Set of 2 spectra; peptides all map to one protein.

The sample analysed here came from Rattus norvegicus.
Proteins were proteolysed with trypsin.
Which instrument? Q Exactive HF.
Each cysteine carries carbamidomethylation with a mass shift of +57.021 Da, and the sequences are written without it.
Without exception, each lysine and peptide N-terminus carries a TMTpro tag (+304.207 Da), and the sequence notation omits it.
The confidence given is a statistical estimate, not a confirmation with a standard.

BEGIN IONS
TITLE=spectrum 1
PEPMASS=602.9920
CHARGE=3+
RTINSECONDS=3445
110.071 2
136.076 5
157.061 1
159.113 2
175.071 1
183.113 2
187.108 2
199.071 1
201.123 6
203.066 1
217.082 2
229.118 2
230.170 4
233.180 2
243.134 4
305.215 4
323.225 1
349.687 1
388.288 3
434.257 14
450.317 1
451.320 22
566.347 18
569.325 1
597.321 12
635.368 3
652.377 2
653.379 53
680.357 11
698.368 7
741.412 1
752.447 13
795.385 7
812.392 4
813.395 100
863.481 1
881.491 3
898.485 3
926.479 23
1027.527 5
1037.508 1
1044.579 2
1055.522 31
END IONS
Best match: EYTDLEVSDK
Reliability: high, 99%
Ions assigned: 813.395 -> b_4, 653.379 -> y_3, 1055.522 -> b_6, 926.479 -> b_5, 451.320 -> y_1, 566.347 -> y_2, 434.257 -> b_1, 752.447 -> y_4, 597.321 -> b_2, 680.357 -> b_3-H2O, 698.368 -> b_3, 795.385 -> b_4-H2O, 201.123 -> int. DL-CO, 136.076 -> immonium Y, 1027.527 -> a_6, 305.215 -> whole tag, 243.134 -> int. LE, 881.491 -> y_5, 635.368 -> y_3-H2O, 898.485 -> a_5, 187.108 -> int. VS, 159.113 -> int. VS-CO, 229.118 -> int. DL, 217.082 -> int. TD, 863.481 -> y_5-H2O, 199.071 -> int. TD-H2O, 175.071 -> int. SD-CO, 203.066 -> int. SD, 1037.508 -> b_6-H2O, 569.325 -> a_2

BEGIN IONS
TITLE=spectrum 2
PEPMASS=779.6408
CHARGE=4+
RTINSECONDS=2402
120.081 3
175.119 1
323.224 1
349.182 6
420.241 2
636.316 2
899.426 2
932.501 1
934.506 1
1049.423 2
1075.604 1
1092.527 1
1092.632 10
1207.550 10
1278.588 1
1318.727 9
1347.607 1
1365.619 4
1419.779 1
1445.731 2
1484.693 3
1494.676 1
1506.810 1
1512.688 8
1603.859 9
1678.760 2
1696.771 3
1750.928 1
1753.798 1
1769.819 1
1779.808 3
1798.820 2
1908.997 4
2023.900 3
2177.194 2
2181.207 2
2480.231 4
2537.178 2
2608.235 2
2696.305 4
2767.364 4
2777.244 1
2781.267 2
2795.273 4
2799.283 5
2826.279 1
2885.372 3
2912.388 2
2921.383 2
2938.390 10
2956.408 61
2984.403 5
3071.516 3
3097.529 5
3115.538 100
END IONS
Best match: DSEGRNEDASFPSTPEPVKDSSR
Reliability: high, 99%
Ions assigned: 3115.538 -> precursor, 1207.550 -> b_8, 1092.632 -> y_7, 1318.727 -> y_9, 1603.859 -> y_12, 1512.688 -> b_11, 349.182 -> y_3, 1908.997 -> y_15, 2480.231 -> y_20, 1365.619 -> b_10, 2696.305 -> y_22, 2767.364 -> b_20, 1484.693 -> a_11, 2023.900 -> b_16, 1696.771 -> b_13, 120.081 -> immonium F, 1779.808 -> b_14-H2O, 636.316 -> b_3, 420.241 -> b_1, 1678.760 -> b_13-H2O, 175.119 -> y_1, 1750.928 -> y_13, 1419.779 -> y_10, 1347.607 -> b_10-H2O, 1494.676 -> b_11-H2O, 1092.527 -> b_7, 1506.810 -> y_11, 1278.588 -> b_9, 1075.604 -> y_7-NH3

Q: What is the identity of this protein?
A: Reticulon-4 (Rtn4, Q9JK11).

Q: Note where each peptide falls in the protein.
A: DSEGRNEDASFPSTPEPVKDSSR (416-438), EYTDLEVSDK (861-870).

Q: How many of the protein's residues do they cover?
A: 3% coverage, from 33 of 1163 residues.